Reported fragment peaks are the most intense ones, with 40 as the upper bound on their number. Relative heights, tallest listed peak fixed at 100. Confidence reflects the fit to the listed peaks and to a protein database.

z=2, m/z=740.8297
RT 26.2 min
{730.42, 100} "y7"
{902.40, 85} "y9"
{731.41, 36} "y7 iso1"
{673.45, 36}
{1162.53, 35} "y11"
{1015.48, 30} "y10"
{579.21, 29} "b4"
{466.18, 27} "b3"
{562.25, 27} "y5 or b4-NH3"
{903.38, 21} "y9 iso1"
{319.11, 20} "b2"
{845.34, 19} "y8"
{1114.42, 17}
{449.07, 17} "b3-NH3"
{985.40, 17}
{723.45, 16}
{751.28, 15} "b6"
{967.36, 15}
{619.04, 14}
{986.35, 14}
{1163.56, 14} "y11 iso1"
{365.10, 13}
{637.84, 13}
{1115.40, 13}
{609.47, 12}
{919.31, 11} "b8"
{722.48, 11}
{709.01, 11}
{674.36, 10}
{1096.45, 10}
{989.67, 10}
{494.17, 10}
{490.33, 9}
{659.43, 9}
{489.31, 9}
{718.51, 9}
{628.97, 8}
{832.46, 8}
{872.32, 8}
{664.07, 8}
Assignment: [+57.0215]-NM[+15.9949]FLGDPAGNTDR
Estimated confidence: 85%
Other contenders: another sequence or form (15%)
Monoisotopic mass: 1479.6412 Da; Precursor error: +2.4 ppm; Intensity explained: 61%; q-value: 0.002; Protein match: Dye-decolorizing peroxidase (dyp, I6Y4U9); Location: 273-285; Protein's organism: Mycobacterium tuberculosis

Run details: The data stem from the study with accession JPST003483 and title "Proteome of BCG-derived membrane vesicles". The sample under study is from Mycobacterium tuberculosis variant bovis BCG. The sample: strain: BCG; material: membrane vesicles; extract: SDS-PAGE in-gel tryptic digest. Peptides were generated by digestion with trypsin. Mass spectrometer used: LTQ Orbitrap Velos Pro. Fragments were measured at unit resolution, so match them within 0.5 m/z.